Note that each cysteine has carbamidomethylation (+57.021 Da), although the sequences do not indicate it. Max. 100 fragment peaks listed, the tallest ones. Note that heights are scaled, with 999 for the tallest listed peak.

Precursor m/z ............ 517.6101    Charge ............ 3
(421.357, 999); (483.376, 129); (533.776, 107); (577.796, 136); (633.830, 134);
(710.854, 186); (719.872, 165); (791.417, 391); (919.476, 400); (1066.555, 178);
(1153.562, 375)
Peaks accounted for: 791.417 = y6, 919.476 = y7 +Q, 1066.555 = y8 +F, 533.776 = y8^2, 1153.562 = y9 +S, 633.830 = y10^2 +L, 710.854 = y12-NH3^2
Match: IGNLSFQNYRPNK (0.90)
Modified residues: none
Molecular formula: C69H107N21O20
Precursor error: +5.4 ppm
Backbone bonds with an ion: 5 of 12
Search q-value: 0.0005

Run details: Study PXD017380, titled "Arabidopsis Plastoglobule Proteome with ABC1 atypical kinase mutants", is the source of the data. Organism: Arabidopsis thaliana. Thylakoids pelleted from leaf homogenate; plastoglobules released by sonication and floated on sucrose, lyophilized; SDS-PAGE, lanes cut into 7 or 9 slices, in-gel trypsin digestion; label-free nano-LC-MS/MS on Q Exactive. Sample conditions: strain: Col-0; time: 2.5 weeks growth; medium: soil, 16 hour photoperiod. Enzymatic digestion was performed using trypsin. What were the spectra measured on? Q Exactive.